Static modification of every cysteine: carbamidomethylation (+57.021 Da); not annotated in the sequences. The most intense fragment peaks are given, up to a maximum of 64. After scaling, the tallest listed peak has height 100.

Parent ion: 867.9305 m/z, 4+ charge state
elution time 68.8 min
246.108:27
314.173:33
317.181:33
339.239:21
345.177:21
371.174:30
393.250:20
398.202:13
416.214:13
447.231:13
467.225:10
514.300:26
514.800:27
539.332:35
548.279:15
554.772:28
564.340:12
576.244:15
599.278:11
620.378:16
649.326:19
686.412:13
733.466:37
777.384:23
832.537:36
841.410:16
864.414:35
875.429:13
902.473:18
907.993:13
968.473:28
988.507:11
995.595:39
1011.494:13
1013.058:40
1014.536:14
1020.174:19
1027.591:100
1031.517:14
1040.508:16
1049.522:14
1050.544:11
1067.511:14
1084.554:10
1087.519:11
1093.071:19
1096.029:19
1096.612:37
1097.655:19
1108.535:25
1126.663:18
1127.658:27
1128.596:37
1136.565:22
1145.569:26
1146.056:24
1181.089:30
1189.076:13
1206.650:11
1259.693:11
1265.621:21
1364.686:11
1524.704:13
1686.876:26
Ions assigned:
447.231,y5+
467.225,int. ESHL
548.279,y6+
554.772,y12++
649.326,y7+
777.384,y9+
864.414,y10+
875.429,b8+
968.473,b17++
988.507,b9+
1011.494,y11+
1067.511,b19++
1087.519,b20-NH3++
1096.029,b20++
1108.535,y12+
1136.565,b21-H2O++
1145.569,b21++
1181.089,b22++
Likeliest peptide: (-17.03)-QVPTESHLIFTAETHNFPTGVAPFSGATTGTGGR
Estimated confidence: 0.90
Elemental formula: C154H230N42O50
Precursor error: +5.3 ppm
Intensity explained: 25%
Bond coverage: 13 of 33
From protein: Phosphoribosylformylglycinamidine synthase (PSYICH_LOCUS4758, A0A9P0CKA6)
Protein positions: 24-57
Taxon: Psylliodes chrysocephalus

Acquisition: Species of origin: Psylliodes chrysocephalus. Conditions of this sample: material: whole body, adult females (pool of 4). Proteolytic enzyme: trypsin. MS/MS on Q Exactive, fragmentation by HCD.